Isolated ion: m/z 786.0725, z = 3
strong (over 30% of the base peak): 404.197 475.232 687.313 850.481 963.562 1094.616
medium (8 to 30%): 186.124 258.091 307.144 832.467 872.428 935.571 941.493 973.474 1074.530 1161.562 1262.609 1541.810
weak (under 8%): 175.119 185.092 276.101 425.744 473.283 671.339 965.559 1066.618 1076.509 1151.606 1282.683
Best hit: VGEPRPITIMTSTTGKPDAPC[+57.0215]K, high
Modified residues: carbamidomethylation on C21
Precursor error: +1.3 ppm
Matched intensity: 93%
Cleavages seen: 12 of 21
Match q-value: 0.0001
Protein: Uncharacterized protein (DPMN_118122, A0A9D4JN80)
Position in protein: 2212-2233
Protein's organism: Dreissena polymorpha
Labelled peaks:
int. GK 186.124
int. PC[+57.0215] 258.091
y2 307.144
y3 404.197
b8(2+) 425.744
b9-18(2+) 473.283
y4 475.232
y6 687.313
b8-18 832.467
b8 850.481
y8 872.428
a9 935.571
b18(2+) 941.493
b9 963.562
y9 973.474
y10 1074.530
b10 1094.616
y11 1161.562
y12 1262.609
b12 1282.683
b15 1541.810

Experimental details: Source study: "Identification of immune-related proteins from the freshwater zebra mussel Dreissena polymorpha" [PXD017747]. Species of origin: Dreissena polymorpha. Cleaved with trypsin. MS instrument: Q Exactive HF.